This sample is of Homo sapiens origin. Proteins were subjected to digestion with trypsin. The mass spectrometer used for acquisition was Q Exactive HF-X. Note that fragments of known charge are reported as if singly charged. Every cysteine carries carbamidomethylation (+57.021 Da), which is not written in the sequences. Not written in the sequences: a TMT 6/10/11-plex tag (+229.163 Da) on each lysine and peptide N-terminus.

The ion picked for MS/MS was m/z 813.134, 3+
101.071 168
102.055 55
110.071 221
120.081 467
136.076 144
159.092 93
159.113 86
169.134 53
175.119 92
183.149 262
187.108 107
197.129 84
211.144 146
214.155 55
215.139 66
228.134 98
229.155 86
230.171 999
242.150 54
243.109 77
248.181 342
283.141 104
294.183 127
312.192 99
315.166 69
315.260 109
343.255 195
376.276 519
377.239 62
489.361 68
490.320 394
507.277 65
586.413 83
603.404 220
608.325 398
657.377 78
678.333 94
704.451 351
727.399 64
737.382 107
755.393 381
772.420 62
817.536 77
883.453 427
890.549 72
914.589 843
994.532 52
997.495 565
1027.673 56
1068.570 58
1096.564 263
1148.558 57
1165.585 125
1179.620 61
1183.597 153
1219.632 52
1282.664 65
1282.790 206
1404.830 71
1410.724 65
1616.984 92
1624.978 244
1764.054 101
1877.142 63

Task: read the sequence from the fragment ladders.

Precursor m/z = 813.134, charge = 3+, neutral mass = 2436.380 Da.

The y series is read from the C-terminus and starts from water plus a proton (19.018):
y1 376.276: +357.258 = K(+229.16)
y2 490.320: +114.044 = N
y3 603.404: +113.084 = L/I
y4 704.451: +101.047 = T
y5 817.536: +113.085 = L/I
y6 914.589: +97.053 = P
y7 1027.673: +113.084 = L/I
From the last y ion to the whole peptide (MH+): 1409.71 = a gap of unknown composition

The b-ion series, read from the N-terminus, with a start of 1.007 (one proton):
b ion 507.277: +506.270 = possibly N + Y, after taking off the terminal +229.16 (order not shown)
b ion 608.325: +101.048 = T
b ion 755.393: +147.068 = F
b ion 883.453: +128.060 = Q
b ion 997.495: +114.042 = N
b ion 1096.564: +99.069 = V
b ion 1183.597: +87.033 = S
b ion 1282.664: +99.067 = V
b ion 1410.724: +128.060 = Q

So far the sequence reads [506.270 Da]TFQNVSVQLPLTLNK, with masses in place of the unread parts. Read L as L or I.

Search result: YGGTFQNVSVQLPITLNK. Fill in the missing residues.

506.270 = [+229.1629]-YGG (calculated 506.269)
Total: 2436.378 Da calculated, 2436.380 Da from the precursor.

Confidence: 99%
Ion assignments:
imm(Q): 101.071
imm(F): 120.081
imm(Y): 136.076
internal-VS-CO: 159.113
internal-LP-CO: 183.149
internal-VS: 187.108
internal-IT-H2O: 197.129
internal-LP: 211.144
internal-QL-CO: 214.155
internal-IT: 215.139
internal-VQ: 228.134
tag ion: 230.171
internal-QL: 242.150
internal-QN: 243.109
internal-PIT-H2O: 294.183
internal-PIT: 312.192
internal-SVQ: 315.166
y1: 376.276
y2: 490.320
b3: 507.277
y3: 603.404
b4: 608.325
y4: 704.451
a5: 727.399
b5-H2O: 737.382
b5: 755.393
y5: 817.536
b6: 883.453
y6: 914.589
b7: 997.495
y7: 1027.673
a8: 1068.570
b8: 1096.564
b9-H2O: 1165.585
b9: 1183.597
b10: 1282.664
b11: 1410.724